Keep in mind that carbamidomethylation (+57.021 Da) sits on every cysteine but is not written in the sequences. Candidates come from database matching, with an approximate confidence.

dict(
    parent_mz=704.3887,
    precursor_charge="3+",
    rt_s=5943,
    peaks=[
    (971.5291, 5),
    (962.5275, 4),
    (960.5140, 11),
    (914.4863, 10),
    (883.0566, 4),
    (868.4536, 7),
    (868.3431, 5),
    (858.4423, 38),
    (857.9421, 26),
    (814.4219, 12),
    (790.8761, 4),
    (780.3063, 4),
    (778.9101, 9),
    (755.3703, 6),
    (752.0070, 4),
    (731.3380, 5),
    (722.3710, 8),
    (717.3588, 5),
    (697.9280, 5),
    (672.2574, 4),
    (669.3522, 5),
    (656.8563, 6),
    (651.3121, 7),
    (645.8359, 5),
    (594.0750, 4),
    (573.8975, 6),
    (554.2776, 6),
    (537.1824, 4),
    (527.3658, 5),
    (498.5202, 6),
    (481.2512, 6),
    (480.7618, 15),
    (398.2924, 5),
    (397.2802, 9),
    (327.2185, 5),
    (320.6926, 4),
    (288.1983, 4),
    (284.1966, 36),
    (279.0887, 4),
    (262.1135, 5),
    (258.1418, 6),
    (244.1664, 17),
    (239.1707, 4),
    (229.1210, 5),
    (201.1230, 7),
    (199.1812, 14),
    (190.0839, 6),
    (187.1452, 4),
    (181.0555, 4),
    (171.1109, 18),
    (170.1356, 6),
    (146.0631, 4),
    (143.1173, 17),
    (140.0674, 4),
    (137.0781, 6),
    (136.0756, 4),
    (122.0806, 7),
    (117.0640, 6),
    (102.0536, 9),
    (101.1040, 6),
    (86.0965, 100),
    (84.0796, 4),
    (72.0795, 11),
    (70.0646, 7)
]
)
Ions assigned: 70.0646 = imm P; 72.0795 = imm V; 84.0796 = imm K-NH3; 86.0965 = imm L/I; 102.0536 = imm E; 143.1173 = a(2)+; 171.1109 = b(2)+; 201.1230 = internal IS; 244.1664 = y(2)+; 284.1966 = b(3)+; 397.2802 = b(4)+; 480.7618 = y(8)++; 651.3121 = y(5)+; 717.3588 = internal PVIFME; 722.3710 = y(12)++; 778.9101 = y(13)++; 814.4219 = y(14)++; 857.9421 = y(15)++; 858.4423 = y(15)++ M+1; 914.4863 = y(16)++; 960.5140 = y(8)+; 962.5275 = y(17)-NH3++
Best candidate: GLLISAIRDPDPVIFMEPK
How sure: very high
Also possible: nothing close
Modified residues: none; Molecular formula: C97H159N23O27S; Explained intensity: 63%; From protein: 2-oxoisovalerate dehydrogenase (pdhB1, I3R8Q7); Position in protein: 158-176; Taxon: Haloferax mediterranei

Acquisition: In terms of species, the sample is from Haloferax mediterranei ATCC 33500. Recorded for this sample: strain: R-4 (ATCC 33500); material: membrane fraction (detergent micelles); genotype: wild type; treatment: anaerobic with 50 mM nitrate (denitrifying); time: 6 days anaerobic incubation; medium: 20% salt water with 0.5% yeast extract; extract: Triton X-100 solubilised membrane proteins; method: reversed-phase peptide LC, positive ESI QTOF, Auto MS/MS. Digested with trypsin. Precursors were fragmented using CID.